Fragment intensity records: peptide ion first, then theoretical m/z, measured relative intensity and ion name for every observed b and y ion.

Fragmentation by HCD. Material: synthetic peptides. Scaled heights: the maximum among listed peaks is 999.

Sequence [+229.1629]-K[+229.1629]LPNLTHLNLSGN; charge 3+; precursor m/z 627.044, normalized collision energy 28
ion at 133.061, 194 <y1>
ion at 190.082, 139 <y2>
ion at 277.114, 194 <y3>
ion at 294.218, 55 <b1(2+)>
ion at 350.760, 166 <b2(2+)>
ion at 390.198, 139 <y4>
ion at 456.308, 28 <b4(2+)>
ion at 504.241, 111 <y5>
ion at 512.850, 55 <b5(2+)>
ion at 563.373, 277 <b6(2+)>
ion at 587.428, 55 <b1>
ion at 631.903, 999 <b7(2+)>
ion at 688.445, 582 <b8(2+)>
ion at 745.466, 610 <b9(2+)>
ion at 802.008, 277 <b10(2+)>
ion at 845.524, 55 <b11(2+)>
ion at 874.035, 83 <b12(2+)>

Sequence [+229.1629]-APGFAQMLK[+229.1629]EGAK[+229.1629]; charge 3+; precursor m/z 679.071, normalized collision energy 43
ion at 301.207, 999 <b1>
ion at 376.276, 320 <y1>
ion at 398.260, 40 <b2>
ion at 447.313, 110 <y2>
ion at 455.282, 130 <b3>
ion at 495.821, 100 <y5(2+)>
ion at 504.334, 460 <y3>
ion at 552.363, 110 <y6(2+)>
ion at 602.350, 190 <b4>
ion at 617.883, 100 <y7(2+)>
ion at 633.377, 320 <y4>
ion at 673.387, 200 <b5>
ion at 681.913, 60 <y8(2+)>
ion at 701.918, 50 <b9(2+)>
ion at 717.431, 70 <y9(2+)>
ion at 766.439, 20 <b10(2+)>
ion at 790.965, 80 <y10(2+)>
ion at 794.950, 30 <b11(2+)>
ion at 801.446, 180 <b6>
ion at 819.476, 80 <y11(2+)>
ion at 868.003, 310 <y12(2+)>
ion at 932.486, 90 <b7>
ion at 990.635, 90 <y5>
ion at 1045.570, 40 <b8>
ion at 1234.759, 50 <y7>
ion at 1362.818, 20 <y8>

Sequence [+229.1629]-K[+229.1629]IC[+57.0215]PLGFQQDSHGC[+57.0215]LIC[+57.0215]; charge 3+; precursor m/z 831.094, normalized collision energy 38
ion at 179.048, 649 <y1>
ion at 292.133, 250 <y2>
ion at 294.218, 260 <b1(2+)>
ion at 350.760, 250 <b2(2+)>
ion at 405.217, 10 <y3>
ion at 430.775, 999 <b3(2+)>
ion at 479.301, 150 <b4(2+)>
ion at 535.843, 529 <b5(2+)>
ion at 564.354, 749 <b6(2+)>
ion at 565.247, 30 <y4>
ion at 587.428, 310 <b1>
ion at 637.888, 480 <b7(2+)>
ion at 700.512, 140 <b2>
ion at 701.918, 380 <b8(2+)>
ion at 759.328, 40 <y6>
ion at 765.947, 140 <b9(2+)>
ion at 823.460, 500 <b10(2+)>
ion at 846.360, 20 <y7>
ion at 860.543, 160 <b3>
ion at 866.976, 270 <b11(2+)>
ion at 935.506, 20 <b12(2+)>
ion at 964.017, 30 <b13(2+)>
ion at 1070.680, 80 <b5>
ion at 1127.701, 70 <b6>
ion at 1274.770, 50 <b7>
ion at 1402.828, 40 <b8>